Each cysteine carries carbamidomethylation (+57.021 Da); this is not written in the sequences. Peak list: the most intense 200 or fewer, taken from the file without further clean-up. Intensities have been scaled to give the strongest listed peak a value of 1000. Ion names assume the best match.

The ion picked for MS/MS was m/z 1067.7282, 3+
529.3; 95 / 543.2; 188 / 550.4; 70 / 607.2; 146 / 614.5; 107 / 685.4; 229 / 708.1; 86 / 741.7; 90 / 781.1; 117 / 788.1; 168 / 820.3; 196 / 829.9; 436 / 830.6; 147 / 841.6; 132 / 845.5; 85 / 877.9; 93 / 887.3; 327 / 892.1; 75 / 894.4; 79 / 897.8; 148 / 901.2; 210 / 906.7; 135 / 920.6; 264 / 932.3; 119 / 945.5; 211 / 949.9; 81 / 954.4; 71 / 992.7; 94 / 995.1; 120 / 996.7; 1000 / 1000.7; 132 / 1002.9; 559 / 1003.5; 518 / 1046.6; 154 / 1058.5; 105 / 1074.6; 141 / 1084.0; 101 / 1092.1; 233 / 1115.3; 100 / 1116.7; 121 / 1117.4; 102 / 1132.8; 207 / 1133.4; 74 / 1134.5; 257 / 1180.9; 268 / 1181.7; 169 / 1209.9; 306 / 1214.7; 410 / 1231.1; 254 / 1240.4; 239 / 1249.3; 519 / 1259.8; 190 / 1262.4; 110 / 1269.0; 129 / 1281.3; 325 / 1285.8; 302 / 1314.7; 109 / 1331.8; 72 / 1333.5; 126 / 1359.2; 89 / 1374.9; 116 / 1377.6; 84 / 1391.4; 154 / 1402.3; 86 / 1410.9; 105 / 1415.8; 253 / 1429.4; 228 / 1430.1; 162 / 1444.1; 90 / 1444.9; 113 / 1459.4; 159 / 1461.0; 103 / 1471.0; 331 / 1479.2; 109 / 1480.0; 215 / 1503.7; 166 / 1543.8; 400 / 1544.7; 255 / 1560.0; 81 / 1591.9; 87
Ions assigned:
y6: 550.4
y7 +G: 607.2
y11: 1133.4
y12 +E: 1262.4
y13 +S[Phospho]: 1429.4
y17²⁺: 894.4
y21²⁺: 1116.7
y22²⁺ +E: 1180.9
y28²⁺: 1402.3
b6: 614.5
b7 +A: 685.4
b9 +GV: 841.6
b12 +EDE: 1214.7
b13 +A: 1285.8
b14²⁺ +E: 708.1
b15 +E: 1543.8
b18²⁺ +GGD: 887.3
y10-H3PO4: 920.6
y13-H3PO4: 1331.8
y17-H3PO4²⁺: 845.5
y19-H3PO4²⁺: 945.5
y26-H3PO4²⁺: 1281.3
b24-H3PO4²⁺: 1249.3
b30-H3PO4²⁺: 1479.2
b5 or b11²⁺: 543.2
y16²⁺ or b17²⁺: 829.9
Candidates, best first:
1. RLESGAAGVEDEAEEGGDS[Phospho]EDDS[Phospho]EGM[Oxidation]GGAAK	99%
PTMs: phosphorylation on S19, phosphorylation on S23 and oxidation on M26
Elemental formula: C117H187N35O64P2S
Precursor error: -0.7 ppm
Share of listed intensity explained: 36%
Measured neutral mass: 3200.163 Da
Order not fixed by the main ion series: R1-E3, S4-A6, G8-V9, D11-E12, G16-D18, D21-E24, M26-K31

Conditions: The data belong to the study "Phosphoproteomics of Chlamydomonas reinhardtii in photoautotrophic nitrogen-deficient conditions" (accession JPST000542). Digestion of the proteins employed trypsin. The experiment used LTQ Orbitrap as its mass spectrometer. Fragment masses are of low resolution, good to about 0.5 m/z.